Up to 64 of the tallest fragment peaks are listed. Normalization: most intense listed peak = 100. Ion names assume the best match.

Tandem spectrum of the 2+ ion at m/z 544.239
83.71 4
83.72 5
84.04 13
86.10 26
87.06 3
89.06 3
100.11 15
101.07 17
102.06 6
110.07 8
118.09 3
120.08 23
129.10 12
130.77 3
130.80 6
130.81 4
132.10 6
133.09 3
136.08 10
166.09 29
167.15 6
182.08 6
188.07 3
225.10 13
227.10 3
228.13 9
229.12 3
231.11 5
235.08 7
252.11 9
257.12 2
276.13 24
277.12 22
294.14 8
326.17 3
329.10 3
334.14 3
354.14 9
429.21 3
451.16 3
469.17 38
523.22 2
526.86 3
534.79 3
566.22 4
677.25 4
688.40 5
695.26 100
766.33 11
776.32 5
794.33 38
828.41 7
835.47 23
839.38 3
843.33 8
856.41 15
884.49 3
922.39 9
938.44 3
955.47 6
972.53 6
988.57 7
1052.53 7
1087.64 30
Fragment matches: 166.09 y1 +F, 294.14 y2 +Q, 225.10 b2 +SH, 354.14 b3 +E, 469.17 b4 +D, 566.22 b5 +P, 695.26 b6 +E, 794.33 b7 +V, 922.39 b8 +Q, 276.13 y2-H2O, 277.12 y2-NH3, 451.16 b4-H2O, 677.25 b6-H2O, 776.32 b7-H2O, 766.33 a7, 227.10 internal PE, 228.13 internal VQ, 229.12 internal EV, 326.17 internal PEV, 84.04 imm. E-H2O, 101.07 imm. Q, 102.06 imm. E, 110.07 imm. H, 120.08 imm. F
Candidate: SHEDPEVQF, secure
Modified residues: none; Theoretical neutral mass: 1086.4618 Da; Explained intensity: 59%; Cleavages seen: 7 of 8; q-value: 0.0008; Neutral mass: 1086.463 Da

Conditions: organism=Homo sapiens. Sample details: material: lung tumor tissue; clinical group: non-small cell lung carcinoma; extract: MHC class I immunoprecipitation (W6/32), eluted peptides. Prep note: protease digestion skipped. For these measurements the instrument was orbitrap.